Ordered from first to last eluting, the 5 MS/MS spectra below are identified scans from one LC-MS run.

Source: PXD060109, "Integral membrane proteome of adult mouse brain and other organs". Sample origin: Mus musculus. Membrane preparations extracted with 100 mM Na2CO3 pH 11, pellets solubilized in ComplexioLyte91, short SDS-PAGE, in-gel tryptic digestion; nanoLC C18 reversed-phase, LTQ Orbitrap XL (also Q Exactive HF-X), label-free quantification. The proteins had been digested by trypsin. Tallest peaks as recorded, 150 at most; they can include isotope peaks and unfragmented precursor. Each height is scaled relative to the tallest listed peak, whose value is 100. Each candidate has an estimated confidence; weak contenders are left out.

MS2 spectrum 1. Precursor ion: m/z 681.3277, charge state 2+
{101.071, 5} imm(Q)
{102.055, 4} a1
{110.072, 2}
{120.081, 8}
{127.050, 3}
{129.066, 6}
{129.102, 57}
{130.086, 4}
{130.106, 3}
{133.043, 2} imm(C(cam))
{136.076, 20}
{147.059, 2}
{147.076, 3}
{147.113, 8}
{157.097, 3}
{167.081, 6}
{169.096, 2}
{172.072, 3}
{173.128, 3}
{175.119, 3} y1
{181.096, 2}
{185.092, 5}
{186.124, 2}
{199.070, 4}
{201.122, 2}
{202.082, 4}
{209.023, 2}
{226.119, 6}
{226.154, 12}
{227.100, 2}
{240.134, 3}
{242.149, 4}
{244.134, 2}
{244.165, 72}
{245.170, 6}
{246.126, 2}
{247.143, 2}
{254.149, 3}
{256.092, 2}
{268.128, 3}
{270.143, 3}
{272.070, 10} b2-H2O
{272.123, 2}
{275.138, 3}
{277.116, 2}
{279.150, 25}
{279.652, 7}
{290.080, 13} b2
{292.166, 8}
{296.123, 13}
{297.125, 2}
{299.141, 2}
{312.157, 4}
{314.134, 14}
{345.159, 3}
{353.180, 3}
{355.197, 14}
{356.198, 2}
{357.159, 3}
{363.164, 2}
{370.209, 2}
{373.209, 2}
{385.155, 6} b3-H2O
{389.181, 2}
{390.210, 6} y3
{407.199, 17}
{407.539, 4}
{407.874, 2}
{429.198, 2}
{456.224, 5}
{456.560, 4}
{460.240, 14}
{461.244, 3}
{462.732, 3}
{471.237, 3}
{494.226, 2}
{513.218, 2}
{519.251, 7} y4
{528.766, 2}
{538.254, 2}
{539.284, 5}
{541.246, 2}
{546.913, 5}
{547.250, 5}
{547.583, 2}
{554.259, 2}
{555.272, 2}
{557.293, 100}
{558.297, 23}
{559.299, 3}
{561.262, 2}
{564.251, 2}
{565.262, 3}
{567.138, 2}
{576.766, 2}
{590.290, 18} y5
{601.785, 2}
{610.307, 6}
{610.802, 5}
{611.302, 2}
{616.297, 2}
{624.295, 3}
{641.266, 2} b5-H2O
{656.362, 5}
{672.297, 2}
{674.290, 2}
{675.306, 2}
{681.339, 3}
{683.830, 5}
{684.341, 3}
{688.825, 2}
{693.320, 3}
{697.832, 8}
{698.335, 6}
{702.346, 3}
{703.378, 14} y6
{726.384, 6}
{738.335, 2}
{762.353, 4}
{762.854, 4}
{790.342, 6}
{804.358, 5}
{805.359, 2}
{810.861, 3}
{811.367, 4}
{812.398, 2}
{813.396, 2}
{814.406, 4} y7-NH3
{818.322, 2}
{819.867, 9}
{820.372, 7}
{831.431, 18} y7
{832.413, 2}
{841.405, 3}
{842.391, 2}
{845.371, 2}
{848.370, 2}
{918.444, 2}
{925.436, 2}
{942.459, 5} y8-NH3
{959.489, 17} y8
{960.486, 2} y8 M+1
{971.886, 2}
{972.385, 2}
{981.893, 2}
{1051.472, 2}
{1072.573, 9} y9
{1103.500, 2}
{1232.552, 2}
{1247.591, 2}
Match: EC[+57.0215]IQQLAENTR [99%]
Bonds covered: 8 of 10; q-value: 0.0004; Residues the ladder does not order: E1-C2, N9-T10

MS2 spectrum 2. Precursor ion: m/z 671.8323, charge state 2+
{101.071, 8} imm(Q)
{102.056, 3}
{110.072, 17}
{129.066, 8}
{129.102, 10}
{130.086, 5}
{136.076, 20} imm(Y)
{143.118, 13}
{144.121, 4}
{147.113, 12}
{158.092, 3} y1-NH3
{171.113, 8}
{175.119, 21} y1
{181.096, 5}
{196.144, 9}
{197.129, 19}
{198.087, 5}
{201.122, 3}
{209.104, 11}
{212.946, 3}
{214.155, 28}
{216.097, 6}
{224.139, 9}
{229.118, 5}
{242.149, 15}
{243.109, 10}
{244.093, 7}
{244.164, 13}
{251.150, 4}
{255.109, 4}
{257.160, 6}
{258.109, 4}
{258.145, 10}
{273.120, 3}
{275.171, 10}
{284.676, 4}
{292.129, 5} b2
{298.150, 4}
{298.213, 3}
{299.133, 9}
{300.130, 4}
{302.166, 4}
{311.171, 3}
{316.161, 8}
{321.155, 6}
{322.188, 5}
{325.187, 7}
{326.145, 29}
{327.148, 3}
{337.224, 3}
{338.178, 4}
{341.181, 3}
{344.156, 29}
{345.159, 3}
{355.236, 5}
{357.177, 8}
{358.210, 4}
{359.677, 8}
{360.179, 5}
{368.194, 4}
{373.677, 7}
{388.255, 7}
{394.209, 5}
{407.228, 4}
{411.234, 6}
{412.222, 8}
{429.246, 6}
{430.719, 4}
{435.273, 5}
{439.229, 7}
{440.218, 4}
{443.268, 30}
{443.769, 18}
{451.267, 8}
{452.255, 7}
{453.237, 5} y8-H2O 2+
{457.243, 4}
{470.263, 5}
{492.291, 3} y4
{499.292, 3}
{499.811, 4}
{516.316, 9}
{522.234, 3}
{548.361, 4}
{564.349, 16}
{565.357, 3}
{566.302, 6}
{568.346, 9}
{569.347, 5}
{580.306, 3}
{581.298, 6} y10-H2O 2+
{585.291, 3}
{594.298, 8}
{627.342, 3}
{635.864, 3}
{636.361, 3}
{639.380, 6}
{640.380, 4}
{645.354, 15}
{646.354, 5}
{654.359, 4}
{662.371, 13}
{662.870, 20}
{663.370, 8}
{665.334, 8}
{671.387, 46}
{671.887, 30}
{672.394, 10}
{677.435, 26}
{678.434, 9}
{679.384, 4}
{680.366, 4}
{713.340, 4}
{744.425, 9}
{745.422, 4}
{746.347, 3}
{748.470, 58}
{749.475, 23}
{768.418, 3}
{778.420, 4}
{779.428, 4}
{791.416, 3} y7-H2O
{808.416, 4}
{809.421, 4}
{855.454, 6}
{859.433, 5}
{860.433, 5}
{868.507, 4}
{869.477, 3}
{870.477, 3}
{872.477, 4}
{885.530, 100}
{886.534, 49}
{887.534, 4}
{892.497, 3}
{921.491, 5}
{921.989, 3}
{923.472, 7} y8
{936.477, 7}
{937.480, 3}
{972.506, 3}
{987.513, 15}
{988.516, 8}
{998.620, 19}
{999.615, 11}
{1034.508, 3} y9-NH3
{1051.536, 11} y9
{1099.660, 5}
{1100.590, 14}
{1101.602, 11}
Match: YQQNSMVFLGR [90%]
Bonds covered: 4 of 10; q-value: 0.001; Residues the ladder does not order: Y1-Q2, N4-V7, F8-G10
Another precursor seems to contribute: AGNTIHAILLYR [z=2] - 129.066 b2, 243.109 b3, 344.156 b4, 451.267 y3, 457.243 b5, 564.349 y4, 594.298 b6, 665.334 b7, 677.435 y5, 748.470 y6, 778.420 b8, 885.530 y7, 998.620 y8, 1099.660 y9

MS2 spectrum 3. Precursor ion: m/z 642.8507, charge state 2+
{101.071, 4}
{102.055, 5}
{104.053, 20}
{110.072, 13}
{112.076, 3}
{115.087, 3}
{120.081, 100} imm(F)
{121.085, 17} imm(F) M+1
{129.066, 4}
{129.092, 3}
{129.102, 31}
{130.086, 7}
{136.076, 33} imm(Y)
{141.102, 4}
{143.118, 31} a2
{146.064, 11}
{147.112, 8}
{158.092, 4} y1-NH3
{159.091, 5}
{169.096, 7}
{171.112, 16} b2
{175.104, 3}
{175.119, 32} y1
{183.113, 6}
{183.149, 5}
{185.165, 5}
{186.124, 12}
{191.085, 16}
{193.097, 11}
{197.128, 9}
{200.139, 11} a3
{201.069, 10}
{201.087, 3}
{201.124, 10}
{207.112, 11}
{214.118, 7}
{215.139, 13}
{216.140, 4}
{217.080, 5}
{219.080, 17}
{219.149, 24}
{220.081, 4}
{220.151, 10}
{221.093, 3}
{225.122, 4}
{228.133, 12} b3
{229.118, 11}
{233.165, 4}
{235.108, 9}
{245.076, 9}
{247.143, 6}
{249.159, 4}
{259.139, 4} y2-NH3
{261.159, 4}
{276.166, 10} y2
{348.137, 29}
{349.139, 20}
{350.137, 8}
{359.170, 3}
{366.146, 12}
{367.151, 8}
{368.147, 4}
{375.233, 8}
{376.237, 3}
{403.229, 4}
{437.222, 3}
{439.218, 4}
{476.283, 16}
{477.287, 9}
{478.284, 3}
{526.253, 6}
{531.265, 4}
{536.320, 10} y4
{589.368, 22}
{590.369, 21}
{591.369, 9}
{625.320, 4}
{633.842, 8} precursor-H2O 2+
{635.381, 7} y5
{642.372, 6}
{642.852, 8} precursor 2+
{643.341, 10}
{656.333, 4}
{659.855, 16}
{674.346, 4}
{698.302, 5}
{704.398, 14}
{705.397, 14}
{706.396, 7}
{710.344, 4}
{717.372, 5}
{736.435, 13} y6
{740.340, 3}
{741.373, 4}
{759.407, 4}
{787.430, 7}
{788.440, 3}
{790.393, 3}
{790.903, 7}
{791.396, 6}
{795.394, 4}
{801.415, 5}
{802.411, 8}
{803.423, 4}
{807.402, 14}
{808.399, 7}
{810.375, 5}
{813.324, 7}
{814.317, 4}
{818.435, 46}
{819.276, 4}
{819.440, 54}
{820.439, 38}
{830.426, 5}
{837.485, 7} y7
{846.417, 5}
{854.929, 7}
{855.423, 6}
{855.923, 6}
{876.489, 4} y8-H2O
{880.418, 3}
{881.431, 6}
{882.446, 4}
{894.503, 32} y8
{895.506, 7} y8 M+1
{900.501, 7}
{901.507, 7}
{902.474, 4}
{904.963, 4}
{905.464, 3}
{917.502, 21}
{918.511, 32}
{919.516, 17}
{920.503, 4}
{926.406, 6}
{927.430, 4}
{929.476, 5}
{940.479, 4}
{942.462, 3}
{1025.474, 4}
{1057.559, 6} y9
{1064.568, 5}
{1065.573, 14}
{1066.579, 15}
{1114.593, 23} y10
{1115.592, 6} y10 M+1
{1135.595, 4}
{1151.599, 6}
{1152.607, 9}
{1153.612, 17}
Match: GIGYGTTVFITR [99%]
Bonds covered: 9 of 11; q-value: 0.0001; Residues the ladder does not order: G1-I2, F9-I10

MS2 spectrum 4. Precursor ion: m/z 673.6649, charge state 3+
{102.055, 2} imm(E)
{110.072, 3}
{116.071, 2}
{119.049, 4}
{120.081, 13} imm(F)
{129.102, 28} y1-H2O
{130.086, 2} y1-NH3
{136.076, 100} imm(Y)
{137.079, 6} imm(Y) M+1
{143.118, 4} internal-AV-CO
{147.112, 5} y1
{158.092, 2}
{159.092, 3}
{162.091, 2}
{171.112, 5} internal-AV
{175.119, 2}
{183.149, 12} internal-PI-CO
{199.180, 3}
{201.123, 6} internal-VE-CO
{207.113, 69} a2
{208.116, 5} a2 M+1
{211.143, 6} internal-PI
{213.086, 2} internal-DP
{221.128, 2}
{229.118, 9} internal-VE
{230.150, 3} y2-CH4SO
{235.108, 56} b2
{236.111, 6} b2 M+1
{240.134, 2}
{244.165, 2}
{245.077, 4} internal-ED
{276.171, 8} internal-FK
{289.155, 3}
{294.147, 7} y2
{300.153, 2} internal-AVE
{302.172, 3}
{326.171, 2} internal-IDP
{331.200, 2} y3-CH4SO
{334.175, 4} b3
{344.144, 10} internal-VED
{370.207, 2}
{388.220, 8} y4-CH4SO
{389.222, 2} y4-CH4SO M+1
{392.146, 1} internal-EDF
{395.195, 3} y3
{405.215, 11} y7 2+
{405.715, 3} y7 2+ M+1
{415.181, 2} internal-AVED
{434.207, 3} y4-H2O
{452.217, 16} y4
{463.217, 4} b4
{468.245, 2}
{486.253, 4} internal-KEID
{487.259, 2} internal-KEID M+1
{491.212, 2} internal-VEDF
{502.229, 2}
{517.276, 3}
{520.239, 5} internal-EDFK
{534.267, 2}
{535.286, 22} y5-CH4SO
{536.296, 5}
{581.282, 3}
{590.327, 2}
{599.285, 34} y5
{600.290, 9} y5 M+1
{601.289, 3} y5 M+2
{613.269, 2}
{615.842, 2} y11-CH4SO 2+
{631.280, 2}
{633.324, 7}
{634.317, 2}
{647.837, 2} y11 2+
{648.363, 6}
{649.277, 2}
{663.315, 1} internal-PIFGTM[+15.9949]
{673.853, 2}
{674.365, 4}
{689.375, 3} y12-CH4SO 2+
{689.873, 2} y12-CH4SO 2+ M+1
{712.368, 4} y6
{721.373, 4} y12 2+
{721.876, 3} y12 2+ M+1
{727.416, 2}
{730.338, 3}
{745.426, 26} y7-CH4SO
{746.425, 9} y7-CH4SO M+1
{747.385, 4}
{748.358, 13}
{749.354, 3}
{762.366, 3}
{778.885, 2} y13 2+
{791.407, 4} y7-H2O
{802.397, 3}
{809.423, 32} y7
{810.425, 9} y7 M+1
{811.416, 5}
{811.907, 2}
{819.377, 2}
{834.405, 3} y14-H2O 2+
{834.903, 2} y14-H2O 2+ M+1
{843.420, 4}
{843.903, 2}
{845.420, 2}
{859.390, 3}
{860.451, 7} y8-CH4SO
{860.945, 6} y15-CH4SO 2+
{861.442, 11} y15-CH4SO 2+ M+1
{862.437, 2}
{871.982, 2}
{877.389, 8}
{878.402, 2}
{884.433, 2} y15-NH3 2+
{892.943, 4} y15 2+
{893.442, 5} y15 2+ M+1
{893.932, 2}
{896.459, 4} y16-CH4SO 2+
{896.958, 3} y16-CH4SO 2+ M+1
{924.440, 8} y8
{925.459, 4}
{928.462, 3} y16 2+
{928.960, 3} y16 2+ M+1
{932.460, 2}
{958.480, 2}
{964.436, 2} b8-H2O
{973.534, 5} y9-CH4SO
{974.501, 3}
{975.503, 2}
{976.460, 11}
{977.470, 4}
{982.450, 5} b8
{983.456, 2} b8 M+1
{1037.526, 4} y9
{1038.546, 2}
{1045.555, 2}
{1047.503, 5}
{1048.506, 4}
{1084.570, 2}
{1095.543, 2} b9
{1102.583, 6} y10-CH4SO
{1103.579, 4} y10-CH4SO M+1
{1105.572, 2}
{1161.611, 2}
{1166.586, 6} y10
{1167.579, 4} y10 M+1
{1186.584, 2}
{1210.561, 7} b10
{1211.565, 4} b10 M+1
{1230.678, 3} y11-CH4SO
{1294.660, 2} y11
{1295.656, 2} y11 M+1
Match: YAVEDFKEIDPIFGTM[+15.9949]K [99%]
Bonds covered: 16 of 16; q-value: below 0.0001; Residues the ladder does not order: none

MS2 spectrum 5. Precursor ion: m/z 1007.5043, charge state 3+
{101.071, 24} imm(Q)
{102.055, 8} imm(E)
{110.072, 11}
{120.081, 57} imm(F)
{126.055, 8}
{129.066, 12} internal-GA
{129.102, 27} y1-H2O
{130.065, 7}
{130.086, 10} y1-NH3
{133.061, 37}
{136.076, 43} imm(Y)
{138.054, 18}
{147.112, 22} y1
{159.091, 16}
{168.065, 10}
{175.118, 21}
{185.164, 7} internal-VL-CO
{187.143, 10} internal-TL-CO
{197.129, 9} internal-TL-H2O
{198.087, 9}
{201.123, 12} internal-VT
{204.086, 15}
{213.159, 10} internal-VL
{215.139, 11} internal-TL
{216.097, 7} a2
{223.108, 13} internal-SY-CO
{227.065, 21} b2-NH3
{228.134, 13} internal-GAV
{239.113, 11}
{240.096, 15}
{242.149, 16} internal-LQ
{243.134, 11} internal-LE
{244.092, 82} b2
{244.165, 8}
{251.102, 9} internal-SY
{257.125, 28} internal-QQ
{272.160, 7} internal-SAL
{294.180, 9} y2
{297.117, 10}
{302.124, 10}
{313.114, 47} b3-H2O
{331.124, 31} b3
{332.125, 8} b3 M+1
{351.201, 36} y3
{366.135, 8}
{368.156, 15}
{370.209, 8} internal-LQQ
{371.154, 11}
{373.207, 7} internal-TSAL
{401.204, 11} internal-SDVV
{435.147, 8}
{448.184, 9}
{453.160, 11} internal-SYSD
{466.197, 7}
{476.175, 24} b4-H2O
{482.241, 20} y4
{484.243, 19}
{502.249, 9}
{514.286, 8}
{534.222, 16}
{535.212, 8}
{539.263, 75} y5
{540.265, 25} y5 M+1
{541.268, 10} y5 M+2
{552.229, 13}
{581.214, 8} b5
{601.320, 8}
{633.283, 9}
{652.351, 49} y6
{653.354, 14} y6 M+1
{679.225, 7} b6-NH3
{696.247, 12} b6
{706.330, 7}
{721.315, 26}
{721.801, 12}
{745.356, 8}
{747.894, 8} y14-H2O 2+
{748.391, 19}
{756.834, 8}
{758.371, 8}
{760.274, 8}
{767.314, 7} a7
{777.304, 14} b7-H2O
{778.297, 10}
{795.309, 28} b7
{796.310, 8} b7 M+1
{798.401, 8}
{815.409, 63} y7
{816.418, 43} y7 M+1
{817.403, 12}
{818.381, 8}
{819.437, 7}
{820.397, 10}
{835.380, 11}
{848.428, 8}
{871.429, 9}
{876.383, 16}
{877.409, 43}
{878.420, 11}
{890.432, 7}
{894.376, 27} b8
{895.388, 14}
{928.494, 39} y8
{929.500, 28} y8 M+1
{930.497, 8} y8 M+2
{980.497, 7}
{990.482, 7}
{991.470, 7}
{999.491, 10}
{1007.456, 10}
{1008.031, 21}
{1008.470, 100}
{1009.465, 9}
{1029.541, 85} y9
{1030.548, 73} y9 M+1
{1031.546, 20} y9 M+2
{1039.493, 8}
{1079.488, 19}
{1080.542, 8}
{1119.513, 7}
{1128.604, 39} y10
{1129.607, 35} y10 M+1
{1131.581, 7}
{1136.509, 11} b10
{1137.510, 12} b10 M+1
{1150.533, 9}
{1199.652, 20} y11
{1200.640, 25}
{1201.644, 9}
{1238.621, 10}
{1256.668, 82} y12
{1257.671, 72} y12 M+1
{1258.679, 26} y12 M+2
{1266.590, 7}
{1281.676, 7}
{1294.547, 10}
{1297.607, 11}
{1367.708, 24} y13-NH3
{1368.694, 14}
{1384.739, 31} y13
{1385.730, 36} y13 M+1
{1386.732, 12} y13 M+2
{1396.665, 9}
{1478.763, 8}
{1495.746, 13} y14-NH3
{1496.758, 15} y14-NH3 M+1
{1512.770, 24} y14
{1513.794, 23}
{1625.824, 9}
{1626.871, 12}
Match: DQSYSDVVLETSALQQGAVTLYLGMGFK [99%]
Bonds covered: 21 of 27; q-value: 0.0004; Residues the ladder does not order: D1-Q2, Y4-S5, L9-E10, T11-L14